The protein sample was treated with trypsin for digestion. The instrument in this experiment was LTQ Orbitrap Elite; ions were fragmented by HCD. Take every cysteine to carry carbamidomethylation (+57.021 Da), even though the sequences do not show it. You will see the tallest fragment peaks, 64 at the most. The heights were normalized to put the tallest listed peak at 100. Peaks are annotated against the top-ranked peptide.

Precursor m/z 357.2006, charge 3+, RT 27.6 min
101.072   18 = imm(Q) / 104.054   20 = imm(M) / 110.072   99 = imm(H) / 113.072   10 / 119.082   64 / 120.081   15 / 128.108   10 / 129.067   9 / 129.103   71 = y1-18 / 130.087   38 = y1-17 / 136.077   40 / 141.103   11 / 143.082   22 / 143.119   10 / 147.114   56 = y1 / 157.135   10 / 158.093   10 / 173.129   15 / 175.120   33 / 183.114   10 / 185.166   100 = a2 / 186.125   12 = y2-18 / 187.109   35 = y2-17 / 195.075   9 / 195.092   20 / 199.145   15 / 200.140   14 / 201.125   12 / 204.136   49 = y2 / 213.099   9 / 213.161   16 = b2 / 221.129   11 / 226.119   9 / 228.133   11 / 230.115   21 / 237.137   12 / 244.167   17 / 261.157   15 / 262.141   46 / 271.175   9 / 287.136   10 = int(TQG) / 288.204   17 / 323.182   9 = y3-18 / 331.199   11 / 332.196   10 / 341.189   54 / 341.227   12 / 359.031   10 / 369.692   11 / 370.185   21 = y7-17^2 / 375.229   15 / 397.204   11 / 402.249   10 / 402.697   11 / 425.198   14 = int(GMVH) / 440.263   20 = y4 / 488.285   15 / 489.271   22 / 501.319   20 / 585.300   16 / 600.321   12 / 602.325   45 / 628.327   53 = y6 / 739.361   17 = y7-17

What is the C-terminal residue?
The residue is lysine (K).

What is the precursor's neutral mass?
1068.580 Da, the result of (m/z minus 1.00728) times 3.

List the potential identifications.
LVTQGMVHGK [almost certain]